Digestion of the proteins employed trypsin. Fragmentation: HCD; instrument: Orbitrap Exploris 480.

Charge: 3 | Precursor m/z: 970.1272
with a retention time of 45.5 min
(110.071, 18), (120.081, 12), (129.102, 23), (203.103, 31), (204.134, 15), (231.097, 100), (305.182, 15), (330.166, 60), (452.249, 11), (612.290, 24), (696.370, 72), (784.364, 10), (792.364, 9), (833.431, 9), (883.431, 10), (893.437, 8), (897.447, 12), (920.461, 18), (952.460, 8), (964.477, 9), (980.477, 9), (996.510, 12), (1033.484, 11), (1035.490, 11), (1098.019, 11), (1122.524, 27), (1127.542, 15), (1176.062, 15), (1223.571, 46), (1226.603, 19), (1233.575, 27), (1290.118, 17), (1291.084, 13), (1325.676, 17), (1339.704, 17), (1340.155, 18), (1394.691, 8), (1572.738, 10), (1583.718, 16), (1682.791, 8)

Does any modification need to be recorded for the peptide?
No, none to report.

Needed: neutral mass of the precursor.
2907.360 Da, the result of (m/z minus 1.00728) times 3.

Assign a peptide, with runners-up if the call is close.
TEVIDGVEHFVVSCGITSDSHPFFTGK
Certainty: 0.90

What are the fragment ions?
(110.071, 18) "imm. H", (120.081, 12) "imm. F", (129.102, 23) "y1-H2O", (203.103, 31) "a2", (204.134, 15) "y2", (231.097, 100) "b2", (305.182, 15) "y3", (330.166, 60) "b3", (452.249, 11) "y4", (612.290, 24) "y11++", (696.370, 72) "y6", (784.364, 10) "?", (792.364, 9) "y15++", (833.431, 9) "y7", (883.431, 10) "?", (893.437, 8) "y25+++", (897.447, 12) "?", (920.461, 18) "y8", (952.460, 8) "?", (964.477, 9) "?", (980.477, 9) "b9", (996.510, 12) "?", (1033.484, 11) "y19++", (1035.490, 11) "y9", (1098.019, 11) "y20++", (1122.524, 27) "y10", (1127.542, 15) "b10", (1176.062, 15) "y22++", (1223.571, 46) "y11", (1226.603, 19) "b11", (1233.575, 27) "y23++", (1290.118, 17) "y24++", (1291.084, 13) "?", (1325.676, 17) "b12", (1339.704, 17) "?", (1340.155, 18) "?", (1394.691, 8) "b13-H2O", (1572.738, 10) "b15", (1583.718, 16) "y15", (1682.791, 8) "y16"